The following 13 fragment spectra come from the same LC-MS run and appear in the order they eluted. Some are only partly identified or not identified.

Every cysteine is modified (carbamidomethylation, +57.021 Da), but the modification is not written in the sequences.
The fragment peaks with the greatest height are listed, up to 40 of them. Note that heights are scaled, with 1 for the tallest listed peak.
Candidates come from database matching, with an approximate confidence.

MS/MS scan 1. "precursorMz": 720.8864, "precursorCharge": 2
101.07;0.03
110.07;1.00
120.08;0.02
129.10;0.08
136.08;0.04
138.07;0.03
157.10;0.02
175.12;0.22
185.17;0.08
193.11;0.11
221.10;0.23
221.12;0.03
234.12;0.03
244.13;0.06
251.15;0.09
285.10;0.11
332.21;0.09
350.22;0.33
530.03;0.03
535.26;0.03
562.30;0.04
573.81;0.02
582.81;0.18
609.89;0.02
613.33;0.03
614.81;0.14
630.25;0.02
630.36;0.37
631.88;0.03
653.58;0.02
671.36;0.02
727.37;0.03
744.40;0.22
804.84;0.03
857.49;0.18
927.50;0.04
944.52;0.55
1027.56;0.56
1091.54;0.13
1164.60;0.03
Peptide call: VLHM[Oxidation]SLNPTSVAR - near certain, 99%
Calculated monoisotopic mass: 1439.7555 Da; Mass error: +1.9 ppm; Organism: Homo sapiens; Measured neutral mass: 1439.758 Da
Assignments: imm(H) 110.07, y1 175.12, a2 185.17, internal LH 251.15, internal HM[Oxidation] 285.10, b3-18 332.21, b3 350.22, y11-64^2 582.81, y6-17 613.33, y11^2 614.81, y6 630.36, y12^2 671.36, y7-17 727.37, y7 744.40, y8 857.49, y9-17 927.50, y9 944.52, y10-64 1027.56

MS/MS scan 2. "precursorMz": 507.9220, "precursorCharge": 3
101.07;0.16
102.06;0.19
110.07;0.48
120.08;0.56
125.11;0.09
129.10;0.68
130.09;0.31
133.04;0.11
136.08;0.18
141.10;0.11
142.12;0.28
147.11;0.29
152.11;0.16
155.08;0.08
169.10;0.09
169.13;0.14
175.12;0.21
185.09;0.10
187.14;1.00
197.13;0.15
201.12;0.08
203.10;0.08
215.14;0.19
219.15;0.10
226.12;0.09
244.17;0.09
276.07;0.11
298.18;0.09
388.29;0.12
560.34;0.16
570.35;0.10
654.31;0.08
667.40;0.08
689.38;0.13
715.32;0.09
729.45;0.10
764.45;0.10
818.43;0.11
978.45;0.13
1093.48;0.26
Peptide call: LTTIN[Deamidated]CEEGDKLK - near certain, 99%
Calculated monoisotopic mass: 1520.7392 Da; Mass error: +3.2 ppm; Organism: Homo sapiens; Measured neutral mass: 1520.744 Da
Assignments: imm(E) 102.06, y1-18 129.10, y1-17 130.09, imm(C(cam)) 133.04, y1 147.11, a2 187.14, b2-18 197.13, b2 215.14, b3-18 298.18, y3 388.29, y5 560.34, y11^2 654.31, y6 689.38, y7 818.43, y8 978.45, y9 1093.48

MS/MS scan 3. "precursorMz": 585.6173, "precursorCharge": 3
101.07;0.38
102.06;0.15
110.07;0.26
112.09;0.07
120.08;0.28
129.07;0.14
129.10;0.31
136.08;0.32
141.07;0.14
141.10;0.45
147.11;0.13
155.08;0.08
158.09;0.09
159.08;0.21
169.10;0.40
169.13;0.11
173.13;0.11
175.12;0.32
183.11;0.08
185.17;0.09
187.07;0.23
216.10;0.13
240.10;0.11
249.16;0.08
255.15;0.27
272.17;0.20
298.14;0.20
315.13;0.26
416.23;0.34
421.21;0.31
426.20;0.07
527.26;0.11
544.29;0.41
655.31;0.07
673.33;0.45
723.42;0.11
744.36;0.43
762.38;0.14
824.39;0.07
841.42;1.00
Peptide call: GEQVSQN[Deamidated]GLPAEQGSPR - likely, 80%; GEQVSQNGLPAEQGSPR via the M+1 peak - long shot, 10%; GEQVSQ[Deamidated]NGLPAEQGSPR - long shot, 10%
Organism: Homo sapiens; Measured neutral mass: 1753.830 Da
Assignments for the leading candidate: imm(Q) 101.07, imm(E) 102.06, imm(R-17) 112.09, internal PA-28 141.10, y1-17 158.09, a2 159.08, internal PA 169.10, y1 175.12, b2 187.07, internal SQ 216.10, y2-17 255.15, y2 272.17, internal PAE 298.14, b3 315.13, y4 416.23, y8^2 421.21, internal PAEQ 426.20, y5-17 527.26, y5 544.29, y6-18 655.31, y6 673.33, y7 744.36, y8-17 824.39, y8 841.42

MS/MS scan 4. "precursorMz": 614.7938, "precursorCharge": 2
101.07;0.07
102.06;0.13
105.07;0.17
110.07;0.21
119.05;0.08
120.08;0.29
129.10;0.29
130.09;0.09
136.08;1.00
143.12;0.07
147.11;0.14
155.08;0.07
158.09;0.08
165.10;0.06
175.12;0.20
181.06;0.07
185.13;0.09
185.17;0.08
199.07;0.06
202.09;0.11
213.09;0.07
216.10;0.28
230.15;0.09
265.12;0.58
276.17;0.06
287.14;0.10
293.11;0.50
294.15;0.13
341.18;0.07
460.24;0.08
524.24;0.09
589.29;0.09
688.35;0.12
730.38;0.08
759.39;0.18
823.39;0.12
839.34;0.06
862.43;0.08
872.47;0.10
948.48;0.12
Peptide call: YEIAVETEM[Oxidation]K - near certain, 99%
Calculated monoisotopic mass: 1227.5693 Da; Mass error: +3.0 ppm; Organism: Homo sapiens; Measured neutral mass: 1227.573 Da
Assignments: imm(E) 102.06, y1-18 129.10, y1-17 130.09, imm(Y) 136.08, y1 147.11, internal IA 185.13, y2-64 230.15, a2 265.12, b2 293.11, y2 294.15, y4-64 460.24, y4 524.24, y6-64 688.35, y7-64 759.39, y7 823.39, y8-64 872.47

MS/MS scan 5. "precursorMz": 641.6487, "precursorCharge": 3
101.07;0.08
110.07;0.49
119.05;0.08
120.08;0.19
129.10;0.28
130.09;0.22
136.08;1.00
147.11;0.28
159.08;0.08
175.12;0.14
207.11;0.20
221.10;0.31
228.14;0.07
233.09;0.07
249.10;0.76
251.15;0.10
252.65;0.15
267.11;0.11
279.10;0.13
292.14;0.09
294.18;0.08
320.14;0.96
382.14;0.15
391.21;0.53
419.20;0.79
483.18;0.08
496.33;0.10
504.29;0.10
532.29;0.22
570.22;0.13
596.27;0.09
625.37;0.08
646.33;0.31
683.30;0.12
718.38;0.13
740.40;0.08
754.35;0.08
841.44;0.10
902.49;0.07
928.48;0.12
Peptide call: [Gln->pyro-Glu]-QHAVINYDASTDEHLVK - near certain, 99%
Calculated monoisotopic mass: 1921.9170 Da; Mass error: +3.8 ppm; Organism: Homo sapiens; Measured neutral mass: 1921.924 Da
Assignments: imm(Q) 101.07, imm(H) 110.07, y1-18 129.10, y1-17 130.09, imm(Y) 136.08, y1 147.11, internal AS 159.08, a2 221.10, internal IN 228.14, b2 249.10, internal HL 251.15, internal EH 267.11, internal YD 279.10, a3 292.14, b3 320.14, internal DEH 382.14, a4 391.21, b4 419.20, y4 496.33, a5 504.29, b5 532.29, y5 625.37, b6 646.33, y6 740.40, y7 841.44, y8 928.48

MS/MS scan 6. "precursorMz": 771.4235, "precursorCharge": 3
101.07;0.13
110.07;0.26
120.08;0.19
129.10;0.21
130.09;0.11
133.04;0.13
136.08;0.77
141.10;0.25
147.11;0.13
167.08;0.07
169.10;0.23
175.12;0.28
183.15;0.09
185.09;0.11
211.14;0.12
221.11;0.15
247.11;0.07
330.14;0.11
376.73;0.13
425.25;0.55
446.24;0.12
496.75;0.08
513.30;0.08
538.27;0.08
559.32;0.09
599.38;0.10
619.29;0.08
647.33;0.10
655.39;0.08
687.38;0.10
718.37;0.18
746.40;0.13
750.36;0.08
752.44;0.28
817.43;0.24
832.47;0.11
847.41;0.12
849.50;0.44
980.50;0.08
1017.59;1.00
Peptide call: APANHQVVYTTLPAPPAQAPLR - very likely, 90%
Calculated monoisotopic mass: 2311.2437 Da; Mass error: +2.1 ppm; Organism: Homo sapiens; Measured neutral mass: 2311.249 Da
Assignments: imm(Q) 101.07, imm(H) 110.07, imm(Y) 136.08, a2 141.10, b2 169.10, y1 175.12, internal LP-28 183.15, internal LP 211.14, y7^2 376.73, y8^2 425.25, b6 619.29, internal PANHQV 647.33, y6 655.39, b7 718.37, y7 752.44, b8 817.43, y8-17 832.47, y8 849.50, b9 980.50, y10 1017.59

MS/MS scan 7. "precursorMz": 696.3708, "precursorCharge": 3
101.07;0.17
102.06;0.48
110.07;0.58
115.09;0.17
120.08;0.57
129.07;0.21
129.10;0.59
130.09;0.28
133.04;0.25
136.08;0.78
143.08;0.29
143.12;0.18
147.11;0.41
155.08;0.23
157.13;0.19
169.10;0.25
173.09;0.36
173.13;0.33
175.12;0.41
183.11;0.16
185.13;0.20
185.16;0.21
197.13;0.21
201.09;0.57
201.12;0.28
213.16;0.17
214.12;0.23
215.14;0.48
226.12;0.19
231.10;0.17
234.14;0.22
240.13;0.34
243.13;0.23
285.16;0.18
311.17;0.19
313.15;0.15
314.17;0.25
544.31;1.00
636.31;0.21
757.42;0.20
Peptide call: AELAAAAVGSSTTSINVPAAASK - very likely, 90%
Calculated monoisotopic mass: 2086.0906 Da; Mass error: -0.0 ppm; Organism: Homo sapiens; Measured neutral mass: 2086.091 Da
Assignments: imm(E) 102.06, y1-18 129.10, y1-17 130.09, y1 147.11, a2 173.09, b2 201.09, internal AAA 214.12, y2 234.14, internal PAA 240.13, internal AAAA 285.16, internal NVP 311.17, b3 314.17, y6 544.31, y8 757.42

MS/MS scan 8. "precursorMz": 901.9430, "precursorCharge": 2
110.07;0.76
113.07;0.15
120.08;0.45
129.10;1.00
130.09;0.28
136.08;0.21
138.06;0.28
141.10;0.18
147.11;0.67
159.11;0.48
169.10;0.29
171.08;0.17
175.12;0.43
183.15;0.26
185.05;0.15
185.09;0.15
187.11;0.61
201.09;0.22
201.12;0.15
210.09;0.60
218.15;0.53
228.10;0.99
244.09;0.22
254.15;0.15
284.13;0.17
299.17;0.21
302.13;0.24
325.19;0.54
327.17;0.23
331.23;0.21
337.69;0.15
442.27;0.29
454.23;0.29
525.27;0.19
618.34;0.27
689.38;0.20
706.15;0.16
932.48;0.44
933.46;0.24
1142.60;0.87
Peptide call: ASSVDSNPLNEASAELAK - very likely, 90%
Calculated monoisotopic mass: 1801.8694 Da; Mass error: +1.1 ppm; Organism: Homo sapiens; Measured neutral mass: 1801.871 Da
Assignments: y1-18 129.10, y1-17 130.09, y1 147.11, y2-17 201.12, y2 218.15, b3-18 228.10, internal SVD-18 284.13, internal SVD 302.13, internal NPL 325.19, b4-18 327.17, y3 331.23, internal PLNE 454.23, internal PLNEA 525.27, y6 618.34, y7 689.38, y9 932.48, y11 1142.60

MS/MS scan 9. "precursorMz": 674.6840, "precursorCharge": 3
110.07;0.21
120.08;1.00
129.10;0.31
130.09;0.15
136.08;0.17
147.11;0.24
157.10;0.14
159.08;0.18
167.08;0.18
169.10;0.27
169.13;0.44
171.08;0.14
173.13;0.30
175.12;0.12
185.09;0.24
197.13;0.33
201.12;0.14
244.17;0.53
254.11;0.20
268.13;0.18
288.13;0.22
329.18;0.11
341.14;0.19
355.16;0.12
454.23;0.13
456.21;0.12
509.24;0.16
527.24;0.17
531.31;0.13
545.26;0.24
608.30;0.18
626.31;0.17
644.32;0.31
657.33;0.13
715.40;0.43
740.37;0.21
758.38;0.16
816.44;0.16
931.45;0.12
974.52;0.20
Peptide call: PSTSTAVFGTVSATPSSSLPK - very likely, 90%
Calculated monoisotopic mass: 2021.0317 Da; Mass error: -0.8 ppm; Organism: Homo sapiens; Measured neutral mass: 2021.030 Da
Assignments: imm(F) 120.08, y1-18 129.10, y1-17 130.09, y1 147.11, a2 157.10, internal GT 159.08, b2-18 167.08, internal TV-28 173.13, b2 185.09, internal TV 201.12, y2 244.17, b3-18 268.13, b4-18 355.16, b5-18 456.21, b6-18 527.24, y5 531.31, b6 545.26, b7-18 626.31, b7 644.32, y7 715.40, y8 816.44, b10-18 931.45, y10 974.52

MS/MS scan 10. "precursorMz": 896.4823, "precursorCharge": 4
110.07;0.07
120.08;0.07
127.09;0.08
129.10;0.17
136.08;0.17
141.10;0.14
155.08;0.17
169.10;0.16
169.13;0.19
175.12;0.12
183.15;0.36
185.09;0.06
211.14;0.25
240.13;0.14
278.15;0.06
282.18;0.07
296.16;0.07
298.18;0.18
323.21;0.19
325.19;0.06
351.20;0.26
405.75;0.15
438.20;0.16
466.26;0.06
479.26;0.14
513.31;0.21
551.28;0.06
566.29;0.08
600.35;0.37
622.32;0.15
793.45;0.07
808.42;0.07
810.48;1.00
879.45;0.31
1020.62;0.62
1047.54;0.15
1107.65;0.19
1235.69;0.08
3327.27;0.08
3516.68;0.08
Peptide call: KEPPAGDLAPALAEDGPPTVAPGPVQSPLPLSPLAGR - very likely, 90%
Calculated monoisotopic mass: 3581.9093 Da; Mass error: -2.6 ppm; Organism: Homo sapiens; Measured neutral mass: 3581.900 Da
Assignments: internal GP-28 127.09, internal GP 155.08, b3-18^2 169.10, y1 175.12, internal PL-28 183.15, internal SP 185.09, internal PL 211.14, b2-18 240.13, internal PPT-18 278.15, internal LAP 282.18, internal PPT 296.16, internal PTV 298.18, internal PVQ 325.19, internal PGPV 351.20, y8^2 405.75, internal PPAGD 438.20, internal PPTVA 466.26, internal PGPVQ 479.26, y5 513.31, internal PPAGDL 551.28, internal PGPVQS 566.29, y6 600.35, y16^2 793.45, b8 808.42, y8 810.48, b9 879.45, y10 1020.62, b11 1047.54, y11 1107.65

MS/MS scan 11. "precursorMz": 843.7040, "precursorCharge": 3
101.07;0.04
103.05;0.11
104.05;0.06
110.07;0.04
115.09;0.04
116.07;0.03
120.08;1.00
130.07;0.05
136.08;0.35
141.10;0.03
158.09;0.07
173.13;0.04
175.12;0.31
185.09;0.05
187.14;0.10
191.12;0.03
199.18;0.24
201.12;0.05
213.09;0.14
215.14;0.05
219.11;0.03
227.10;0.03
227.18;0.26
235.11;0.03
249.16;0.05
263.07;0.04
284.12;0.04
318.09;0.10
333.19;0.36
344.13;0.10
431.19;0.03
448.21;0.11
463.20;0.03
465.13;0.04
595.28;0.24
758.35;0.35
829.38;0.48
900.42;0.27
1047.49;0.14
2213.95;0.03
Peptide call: LLAPDMFTESDDM[Oxidation]FAAYFDSAR - toss-up, 50%; LLAPDM[Oxidation]FTESDDMFAAYFDSAR - toss-up, 40%
Organism: Homo sapiens; Measured neutral mass: 2528.090 Da
Assignments for the leading candidate: imm(M) 104.05, imm(F) 120.08, imm(Y) 136.08, y1-17 158.09, y1 175.12, internal PD-28 185.09, internal FA-28 191.12, a2 199.18, internal PD 213.09, internal FA 219.11, b2 227.18, internal AY 235.11, internal DM[Oxidation] 263.07, internal APD 284.12, internal SDD 318.09, y3 333.19, internal PDM 344.13, y4-17 431.19, y4 448.21, internal SDDM[Oxidation] 465.13, y5 595.28, y6 758.35, y7 829.38, y8 900.42, y9 1047.49

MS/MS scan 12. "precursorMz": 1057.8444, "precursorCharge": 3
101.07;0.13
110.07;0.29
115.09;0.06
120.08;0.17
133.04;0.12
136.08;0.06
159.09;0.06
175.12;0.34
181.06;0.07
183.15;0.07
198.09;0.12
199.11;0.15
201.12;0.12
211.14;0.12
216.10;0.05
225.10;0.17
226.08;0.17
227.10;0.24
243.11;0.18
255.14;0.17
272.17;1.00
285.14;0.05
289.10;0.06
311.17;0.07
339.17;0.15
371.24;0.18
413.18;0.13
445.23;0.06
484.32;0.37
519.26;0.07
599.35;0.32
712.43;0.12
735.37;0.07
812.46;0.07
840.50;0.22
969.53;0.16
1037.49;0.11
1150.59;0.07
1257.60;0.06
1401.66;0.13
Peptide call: QNIAETLHFLLCGASN[Deamidated]GSCQEQIDLVPR - very likely, 85%
Calculated monoisotopic mass: 3170.5125 Da; Mass error: -0.4 ppm; Organism: Homo sapiens; Measured neutral mass: 3170.511 Da
Assignments: a1 101.07, imm(H) 110.07, imm(F) 120.08, imm(C(cam)) 133.04, y1 175.12, internal GAS-18 198.09, internal GAS 216.10, b2-18 225.10, b2-17 226.08, b2 243.11, y2-17 255.14, y2 272.17, internal CQ 289.10, b3-17 339.17, y3 371.24, b8-18^2 445.23, y4 484.32, y5 599.35, y6 712.43, y7 840.50, y8 969.53, b9-17 1037.49, b10-17 1150.59, y12 1401.66

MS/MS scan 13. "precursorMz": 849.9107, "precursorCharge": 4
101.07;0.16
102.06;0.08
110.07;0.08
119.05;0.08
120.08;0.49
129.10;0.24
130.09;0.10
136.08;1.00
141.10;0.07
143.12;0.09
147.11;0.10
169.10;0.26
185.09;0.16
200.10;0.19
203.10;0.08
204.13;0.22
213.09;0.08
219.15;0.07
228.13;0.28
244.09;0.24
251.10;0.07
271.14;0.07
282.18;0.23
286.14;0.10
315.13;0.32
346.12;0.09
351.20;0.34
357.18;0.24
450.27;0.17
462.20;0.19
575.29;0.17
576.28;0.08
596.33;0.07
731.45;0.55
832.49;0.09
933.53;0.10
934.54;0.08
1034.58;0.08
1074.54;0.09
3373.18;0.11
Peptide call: INEAFIEM[Oxidation]ATTEDAQAAVDYYTTTPALVFGK - very likely, 90%
Calculated monoisotopic mass: 3395.6119 Da; Mass error: +0.5 ppm; Organism: Homo sapiens; Measured neutral mass: 3395.614 Da
Assignments: imm(Q) 101.07, imm(E) 102.06, imm(F) 120.08, y1-18 129.10, y1-17 130.09, imm(Y) 136.08, internal PA-28 141.10, y1 147.11, internal PA 169.10, internal TT-18 185.09, internal AQ 200.10, internal TT 203.10, y2 204.13, b2 228.13, internal NE 244.09, internal AQA 271.14, y5^2 282.18, internal AVD 286.14, internal NEA 315.13, internal TED 346.12, y3 351.20, b3 357.18, y4 450.27, internal NEAF 462.20, b5 575.29, y7 731.45, y8 832.49

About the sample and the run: Organism(s): Homo sapiens. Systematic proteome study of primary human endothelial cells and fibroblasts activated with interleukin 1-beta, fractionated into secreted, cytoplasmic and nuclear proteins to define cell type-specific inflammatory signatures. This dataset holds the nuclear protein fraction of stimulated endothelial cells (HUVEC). Sample details: strain: HUVEC (primary human umbilical vein endothelial cells); material: endothelial cells; treatment: interleukin 1-beta; extract: nuclear protein fraction; method: label-free DDA, Q Exactive. The proteins were cleaved with trypsin. MS/MS fragmentation: HCD.